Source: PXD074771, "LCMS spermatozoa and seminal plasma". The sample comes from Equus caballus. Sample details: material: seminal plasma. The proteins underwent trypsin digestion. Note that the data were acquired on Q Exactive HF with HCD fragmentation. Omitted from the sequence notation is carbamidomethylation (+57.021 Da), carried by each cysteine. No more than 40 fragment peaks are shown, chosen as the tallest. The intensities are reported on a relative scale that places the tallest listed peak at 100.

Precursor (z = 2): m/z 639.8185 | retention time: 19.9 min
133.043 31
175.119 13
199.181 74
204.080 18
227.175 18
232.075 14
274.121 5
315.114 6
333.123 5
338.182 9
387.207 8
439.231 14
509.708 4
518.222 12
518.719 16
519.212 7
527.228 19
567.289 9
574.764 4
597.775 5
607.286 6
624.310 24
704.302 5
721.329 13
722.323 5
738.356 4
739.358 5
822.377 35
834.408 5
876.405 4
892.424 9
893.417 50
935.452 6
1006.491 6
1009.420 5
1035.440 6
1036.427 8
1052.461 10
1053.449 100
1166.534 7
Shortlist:
1) LICAT[Dehydrated]NGQTYR | fairly high, 90%
Chemical formula: C54H87N17O17S
Mass error: +3.0 ppm
Bonds covered: 8 of 10
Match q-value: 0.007
Taxon: Equus caballus
Observed mass: 1277.622 Da
Stretches of unproven order: A4-T5
Peak labels:
  175.119 y1
  338.182 y2
  439.231 y3
  567.289 y4
  624.310 y5
  738.356 y6
  892.424 y8
  1052.461 y9
  227.175 b2
  387.207 b3
  607.286 y5-NH3
  721.329 y6-NH3
  1035.440 y9-NH3
  518.222 y9-NH3^2
  574.764 y10-NH3^2
  199.181 a2
  204.080 internal CA-CO
  232.075 internal CA
  274.121 internal IC
  315.114 internal CAT[Dehydrated]
  133.043 imm(C(cam))